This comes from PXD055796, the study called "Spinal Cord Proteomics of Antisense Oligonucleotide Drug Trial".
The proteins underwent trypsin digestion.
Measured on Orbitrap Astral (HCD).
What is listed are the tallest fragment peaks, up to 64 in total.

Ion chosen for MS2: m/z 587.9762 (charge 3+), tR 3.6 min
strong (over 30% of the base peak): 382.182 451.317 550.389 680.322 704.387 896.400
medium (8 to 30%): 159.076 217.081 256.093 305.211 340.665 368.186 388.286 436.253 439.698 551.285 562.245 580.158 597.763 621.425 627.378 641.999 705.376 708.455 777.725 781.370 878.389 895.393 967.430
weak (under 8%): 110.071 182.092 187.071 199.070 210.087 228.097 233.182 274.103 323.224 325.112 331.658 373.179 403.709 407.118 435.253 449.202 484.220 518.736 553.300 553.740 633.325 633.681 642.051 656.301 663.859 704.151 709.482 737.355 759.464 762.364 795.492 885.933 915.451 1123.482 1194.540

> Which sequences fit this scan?
#1 [+304.2071]-MDETDASSAVK[+304.2071] (prob. 0.99)

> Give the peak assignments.
451.317 -> y1, 896.400 -> b5, 550.389 -> y2, 680.322 -> b3, 551.285 -> b2, 436.253 -> b1, 159.076 -> int(AS), 781.370 -> b4, 708.455 -> y4, 217.081 -> int(TD), 621.425 -> y3, 967.430 -> b6, 878.389 -> b5-H2O, 256.093 -> int(DAS-H2O), 305.211 -> cleaved tag, 795.492 -> y5, 1123.482 -> b8-H2O, 274.103 -> int(DAS), 1194.540 -> b9-H2O, 187.071 -> int(DA), 199.070 -> int(TD-H2O)

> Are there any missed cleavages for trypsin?
No missed cleavages.

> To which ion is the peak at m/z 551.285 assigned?
At m/z 551.285: b2, corresponding to the first 2 residues (MD), charge 1+.

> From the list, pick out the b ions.
b1, b2, b3, b4, b5 and b6.

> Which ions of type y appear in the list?
y1, y2, y3, y4 and y5.